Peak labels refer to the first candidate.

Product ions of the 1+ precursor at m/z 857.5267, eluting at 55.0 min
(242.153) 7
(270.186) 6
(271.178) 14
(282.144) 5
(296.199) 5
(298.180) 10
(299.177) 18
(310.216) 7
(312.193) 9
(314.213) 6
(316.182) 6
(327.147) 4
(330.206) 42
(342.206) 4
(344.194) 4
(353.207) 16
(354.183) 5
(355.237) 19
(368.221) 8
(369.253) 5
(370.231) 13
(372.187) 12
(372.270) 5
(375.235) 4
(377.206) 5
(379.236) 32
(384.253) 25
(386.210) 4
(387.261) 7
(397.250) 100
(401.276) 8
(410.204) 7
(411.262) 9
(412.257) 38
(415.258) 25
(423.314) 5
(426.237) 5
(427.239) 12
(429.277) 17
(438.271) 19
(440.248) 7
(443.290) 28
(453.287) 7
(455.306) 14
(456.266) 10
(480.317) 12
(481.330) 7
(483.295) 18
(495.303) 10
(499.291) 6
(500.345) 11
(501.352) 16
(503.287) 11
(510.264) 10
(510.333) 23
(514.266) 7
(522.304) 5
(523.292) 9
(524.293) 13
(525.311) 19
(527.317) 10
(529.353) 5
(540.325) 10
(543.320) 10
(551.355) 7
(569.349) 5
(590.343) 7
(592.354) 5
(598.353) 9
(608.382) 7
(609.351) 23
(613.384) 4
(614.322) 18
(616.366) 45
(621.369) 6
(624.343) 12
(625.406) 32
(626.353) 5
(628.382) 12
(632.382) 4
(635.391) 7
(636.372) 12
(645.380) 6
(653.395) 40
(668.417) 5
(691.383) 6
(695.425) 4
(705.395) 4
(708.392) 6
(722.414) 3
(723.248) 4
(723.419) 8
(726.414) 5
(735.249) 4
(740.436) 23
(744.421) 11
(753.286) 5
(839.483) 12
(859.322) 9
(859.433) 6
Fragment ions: y4 = 375.235, y6 +GA = 503.287, y7 +L = 616.366, y8 +Q = 744.421, b2 +LQ = 242.153, b3 +L = 355.237, b4 +G = 412.257, b5 +A = 483.295, b6 +G = 540.325, b7 +L = 653.395, b8 +S = 740.436, y7-H2O = 598.353, y8-H2O = 726.414, b6-H2O = 522.304, b6-NH3 = 523.292, b7-H2O = 635.391, b7-NH3 = 636.372, b8-H2O = 722.414, b8-NH3 = 723.419, a5 = 455.306, a7 = 625.406, precursor-H2O = 839.483, internal QLG = 299.177
ID: LQLGAGLSV
Est. probability: 99%
Formula: C38H68N10O12; Monoisotopic mass: 856.5018 Da; Share of listed intensity explained: 30%; Backbone bonds with an ion: 8 of 8; Protein's organism: Homo sapiens

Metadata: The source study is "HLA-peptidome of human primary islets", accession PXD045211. Sample species: Homo sapiens. Experimental condition: material: pancreatic islets; clinical group: non-diabetic donor; treatment: none (untreated); extract: HLA class I-bound peptides (W6/32 immunoprecipitation). No protease was added before measurement. Note that the instrument was timsTOF SCP.